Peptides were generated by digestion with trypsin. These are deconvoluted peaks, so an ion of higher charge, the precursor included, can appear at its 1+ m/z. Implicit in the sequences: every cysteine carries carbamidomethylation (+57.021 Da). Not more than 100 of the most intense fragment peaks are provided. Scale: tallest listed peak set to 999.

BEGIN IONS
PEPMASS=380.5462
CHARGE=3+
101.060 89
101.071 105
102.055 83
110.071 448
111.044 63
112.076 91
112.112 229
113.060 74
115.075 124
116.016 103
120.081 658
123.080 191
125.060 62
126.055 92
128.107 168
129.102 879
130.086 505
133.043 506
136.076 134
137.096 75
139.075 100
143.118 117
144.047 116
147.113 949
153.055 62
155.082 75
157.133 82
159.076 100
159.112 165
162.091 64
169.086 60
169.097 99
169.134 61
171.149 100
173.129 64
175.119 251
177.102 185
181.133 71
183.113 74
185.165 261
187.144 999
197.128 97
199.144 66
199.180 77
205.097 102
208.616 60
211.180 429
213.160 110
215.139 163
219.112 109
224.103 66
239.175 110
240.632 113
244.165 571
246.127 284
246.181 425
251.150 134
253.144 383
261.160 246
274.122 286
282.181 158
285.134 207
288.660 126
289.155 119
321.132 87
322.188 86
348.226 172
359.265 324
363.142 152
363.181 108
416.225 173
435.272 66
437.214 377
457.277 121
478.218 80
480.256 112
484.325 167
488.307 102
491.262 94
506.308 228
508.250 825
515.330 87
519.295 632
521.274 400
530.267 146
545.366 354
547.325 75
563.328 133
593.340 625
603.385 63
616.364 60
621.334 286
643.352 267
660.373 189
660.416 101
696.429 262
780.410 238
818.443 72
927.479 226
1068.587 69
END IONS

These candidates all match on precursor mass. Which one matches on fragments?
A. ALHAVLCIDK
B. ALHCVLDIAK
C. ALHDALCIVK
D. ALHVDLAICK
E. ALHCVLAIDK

(C)
b and y ions matched in the spectrum: 4 for A, 4 for B, 11 for C, 5 for D and 4 for E.

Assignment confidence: high
Assigned peaks:
110.071 H immonium
129.102 y1-18
130.086 y1-17
133.043 C(cam) immonium
147.113 y1
157.133 a2
219.112 b4^2+
246.181 y2
322.188 b3
359.265 y3
437.214 b4
480.256 a5
508.250 b5
519.295 y4
593.340 a6
621.334 b6
818.443 y7
1068.587 y9